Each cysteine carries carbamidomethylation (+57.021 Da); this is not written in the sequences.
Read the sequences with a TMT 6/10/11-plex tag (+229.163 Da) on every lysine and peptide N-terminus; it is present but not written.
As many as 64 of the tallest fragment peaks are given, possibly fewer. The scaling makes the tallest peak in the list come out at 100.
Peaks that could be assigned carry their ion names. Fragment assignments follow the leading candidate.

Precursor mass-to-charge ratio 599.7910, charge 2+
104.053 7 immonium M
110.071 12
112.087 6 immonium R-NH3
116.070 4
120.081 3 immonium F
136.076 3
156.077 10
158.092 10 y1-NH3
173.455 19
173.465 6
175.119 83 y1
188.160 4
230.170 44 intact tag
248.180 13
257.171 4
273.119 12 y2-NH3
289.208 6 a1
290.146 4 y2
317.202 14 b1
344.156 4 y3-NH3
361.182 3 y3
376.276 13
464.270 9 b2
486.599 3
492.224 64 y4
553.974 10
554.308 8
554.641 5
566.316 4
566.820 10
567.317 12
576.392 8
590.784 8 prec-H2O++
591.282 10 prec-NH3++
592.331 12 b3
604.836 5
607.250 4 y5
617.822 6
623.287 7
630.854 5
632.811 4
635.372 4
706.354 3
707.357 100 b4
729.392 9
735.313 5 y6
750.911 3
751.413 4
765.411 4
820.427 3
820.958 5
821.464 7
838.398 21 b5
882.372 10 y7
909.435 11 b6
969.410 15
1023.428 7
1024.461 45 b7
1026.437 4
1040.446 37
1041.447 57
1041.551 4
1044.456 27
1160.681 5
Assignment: SFQDMADR, probability 99%
Elemental formula: C47[13C]4H80N13[15N]O17S
Precursor error: +1.9 ppm
Protein's organism: Homo sapiens
Measured neutral mass: 1197.567 Da

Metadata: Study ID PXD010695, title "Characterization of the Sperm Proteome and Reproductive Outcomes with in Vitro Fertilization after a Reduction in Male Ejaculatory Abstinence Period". The sample comes from Homo sapiens. Experimental condition: material: sperm from semen; clinical group: normal. Proteins were cut into peptides with trypsin. The instrument in this experiment was Orbitrap Fusion; ions were fragmented by HCD.